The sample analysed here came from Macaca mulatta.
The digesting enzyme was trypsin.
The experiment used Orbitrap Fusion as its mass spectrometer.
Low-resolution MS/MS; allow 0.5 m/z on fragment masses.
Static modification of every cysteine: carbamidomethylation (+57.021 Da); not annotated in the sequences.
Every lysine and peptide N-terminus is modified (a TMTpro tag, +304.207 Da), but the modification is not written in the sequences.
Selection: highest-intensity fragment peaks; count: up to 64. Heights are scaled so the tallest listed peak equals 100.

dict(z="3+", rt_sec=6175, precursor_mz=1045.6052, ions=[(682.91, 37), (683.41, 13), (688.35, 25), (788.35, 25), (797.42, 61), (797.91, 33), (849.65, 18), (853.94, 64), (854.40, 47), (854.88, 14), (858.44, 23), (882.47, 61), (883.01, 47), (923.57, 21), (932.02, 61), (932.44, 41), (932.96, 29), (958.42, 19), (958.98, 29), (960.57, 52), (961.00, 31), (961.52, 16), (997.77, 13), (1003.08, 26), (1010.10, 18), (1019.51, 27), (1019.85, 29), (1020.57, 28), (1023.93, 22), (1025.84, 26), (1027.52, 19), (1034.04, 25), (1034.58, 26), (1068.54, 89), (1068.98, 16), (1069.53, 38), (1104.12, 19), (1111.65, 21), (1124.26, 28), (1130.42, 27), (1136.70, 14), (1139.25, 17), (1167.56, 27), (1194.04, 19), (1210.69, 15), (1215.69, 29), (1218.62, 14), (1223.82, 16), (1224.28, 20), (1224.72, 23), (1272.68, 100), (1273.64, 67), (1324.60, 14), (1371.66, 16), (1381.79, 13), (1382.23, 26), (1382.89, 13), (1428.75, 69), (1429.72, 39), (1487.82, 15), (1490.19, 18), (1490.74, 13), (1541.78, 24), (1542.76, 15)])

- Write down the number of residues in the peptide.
  It has 25 residues.

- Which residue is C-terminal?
  Arginine, written R.

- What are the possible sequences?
  KTLIANDGTALGVGFPIGITVDPTR [0.99]

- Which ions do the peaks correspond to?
  682.91 b7 2+
688.35 y6
797.42 b10 2+
853.94 b11 2+
858.44 y8
882.47 b12 2+
932.02 b13 2+
960.57 b14 2+
1034.58 b15 2+
1068.54 y10
1139.25 b17 2+
1167.56 b18 2+
1215.69 y11
1224.72 b19 2+
1272.68 y12
1273.64 y12 iso1
1324.60 b21 2+
1371.66 y13
1382.23 b22 2+
1428.75 y14
1429.72 y14 iso1
1541.78 y15
1542.76 y15 iso1

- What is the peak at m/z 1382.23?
  m/z 1382.23 = b22 2+; the first 22 residues (KTLIANDGTALGVGFPIGITVD), charge 2+.